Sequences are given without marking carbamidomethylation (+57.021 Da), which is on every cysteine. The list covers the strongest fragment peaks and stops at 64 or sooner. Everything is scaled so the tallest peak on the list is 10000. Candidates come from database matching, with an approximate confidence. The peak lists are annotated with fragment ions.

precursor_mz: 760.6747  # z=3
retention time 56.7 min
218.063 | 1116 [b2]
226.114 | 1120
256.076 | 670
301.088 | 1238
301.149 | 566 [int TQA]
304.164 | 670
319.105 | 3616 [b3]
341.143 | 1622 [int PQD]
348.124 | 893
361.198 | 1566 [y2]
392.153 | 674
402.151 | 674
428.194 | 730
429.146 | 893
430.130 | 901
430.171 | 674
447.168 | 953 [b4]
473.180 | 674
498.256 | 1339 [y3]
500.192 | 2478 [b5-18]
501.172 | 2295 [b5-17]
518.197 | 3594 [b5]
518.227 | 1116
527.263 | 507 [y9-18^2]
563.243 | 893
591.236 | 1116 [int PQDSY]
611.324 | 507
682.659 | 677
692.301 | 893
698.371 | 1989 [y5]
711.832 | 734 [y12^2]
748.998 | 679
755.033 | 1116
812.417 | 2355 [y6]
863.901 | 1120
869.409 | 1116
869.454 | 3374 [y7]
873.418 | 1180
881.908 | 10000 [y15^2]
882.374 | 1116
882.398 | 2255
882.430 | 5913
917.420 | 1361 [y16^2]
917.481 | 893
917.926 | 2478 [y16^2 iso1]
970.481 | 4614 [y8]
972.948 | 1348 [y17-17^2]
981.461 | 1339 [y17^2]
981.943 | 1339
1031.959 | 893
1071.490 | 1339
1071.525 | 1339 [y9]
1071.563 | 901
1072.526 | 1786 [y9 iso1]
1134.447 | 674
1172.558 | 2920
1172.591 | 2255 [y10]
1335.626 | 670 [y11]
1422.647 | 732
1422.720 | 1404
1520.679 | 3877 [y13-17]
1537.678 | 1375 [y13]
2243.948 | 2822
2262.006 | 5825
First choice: CGTQAPQDSYTTTGNSLHWR - 0.99
Chemical formula: C95H142N30O34S | Precursor error: -0.1 ppm | Intensity explained: 56% | Cleavages seen: 15 of 19 | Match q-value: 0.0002 | Protein: Uncharacterized protein (D915_003905, A0A2H1CFL7) | Species: Fasciola hepatica | Observed mass: 2279.002 Da

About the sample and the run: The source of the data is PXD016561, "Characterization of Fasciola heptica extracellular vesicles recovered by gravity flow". The material is from Fasciola hepatica. Sample details: material: extracellular vesicles from excretory-secretory products; time: adult stage, 5 h culture; extract: gravity flow dialysis isolation. Proteolysis: trypsin.